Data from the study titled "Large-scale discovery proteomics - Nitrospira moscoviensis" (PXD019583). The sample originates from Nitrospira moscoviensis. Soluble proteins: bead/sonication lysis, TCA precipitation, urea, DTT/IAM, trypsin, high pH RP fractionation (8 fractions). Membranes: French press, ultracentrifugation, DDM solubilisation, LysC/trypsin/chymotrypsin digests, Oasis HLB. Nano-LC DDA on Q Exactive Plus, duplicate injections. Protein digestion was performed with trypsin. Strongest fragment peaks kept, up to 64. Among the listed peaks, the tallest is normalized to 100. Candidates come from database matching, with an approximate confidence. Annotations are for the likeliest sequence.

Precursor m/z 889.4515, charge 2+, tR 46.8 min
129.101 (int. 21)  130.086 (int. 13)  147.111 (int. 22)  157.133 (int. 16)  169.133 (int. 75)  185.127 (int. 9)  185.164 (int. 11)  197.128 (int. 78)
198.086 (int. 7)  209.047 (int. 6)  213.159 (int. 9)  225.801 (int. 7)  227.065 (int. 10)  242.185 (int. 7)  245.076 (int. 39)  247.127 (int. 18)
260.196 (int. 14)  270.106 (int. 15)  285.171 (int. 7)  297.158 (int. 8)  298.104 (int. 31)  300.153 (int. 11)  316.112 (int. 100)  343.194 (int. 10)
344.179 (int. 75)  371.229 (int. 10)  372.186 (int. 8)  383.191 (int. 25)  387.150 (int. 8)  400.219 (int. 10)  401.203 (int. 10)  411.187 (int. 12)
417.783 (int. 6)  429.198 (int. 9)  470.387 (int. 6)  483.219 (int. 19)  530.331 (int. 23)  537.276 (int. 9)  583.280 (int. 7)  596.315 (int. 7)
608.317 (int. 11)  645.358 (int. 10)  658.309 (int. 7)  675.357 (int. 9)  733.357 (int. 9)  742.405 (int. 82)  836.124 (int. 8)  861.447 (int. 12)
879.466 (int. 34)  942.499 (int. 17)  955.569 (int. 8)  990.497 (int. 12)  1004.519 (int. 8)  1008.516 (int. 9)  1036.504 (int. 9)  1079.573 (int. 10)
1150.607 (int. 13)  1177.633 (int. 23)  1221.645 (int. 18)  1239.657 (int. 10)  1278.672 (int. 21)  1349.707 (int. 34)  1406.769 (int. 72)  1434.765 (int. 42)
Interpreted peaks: 147.111 (y1 +K), 260.196 (y2 +L), 530.331 (y5 +AAQ), 645.358 (y6 +D), 742.405 (y7 +P), 879.466 (y8 +H), 1177.633 (y11 +GLQ), 1278.672 (y12 +T), 1349.707 (y13 +A), 675.357 (y13²⁺), 245.076 (b2 +ED), 316.112 (b3 +A), 429.198 (b4 +I), 658.309 (b7 +ATG), 1036.504 (b10 +LQH), 129.101 (y1-H2O), 130.086 (y1-NH3), 242.185 (y2-H2O), 371.229 (y3-NH3), 861.447 (y8-H2O), 990.497 (y9-NH3), 227.065 (b2-H2O), 298.104 (b3-H2O), 411.187 (b4-H2O), 583.280 (b6-H2O), 401.203 (a4), 157.133 (internal AI-CO), 185.127 (internal AI), 300.153 (internal DAI), 343.194 (internal IATG), 400.219 (internal TGLQ), 483.219 (internal PDAAQ)
Best match: EDAIATGLQHPDAAQLK
Posterior probability: 99%
Next best: none in contention
Calculated monoisotopic mass: 1776.9006 Da
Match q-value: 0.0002
From protein: RND efflux system, membrane fusion protein (NITMOv2_0024, A0A0K2G6A9)
Species: Nitrospira moscoviensis
Precursor neutral mass: 1776.888 Da
Order not fixed by the main ion series: E1-D2, L8-Q9, A13-Q15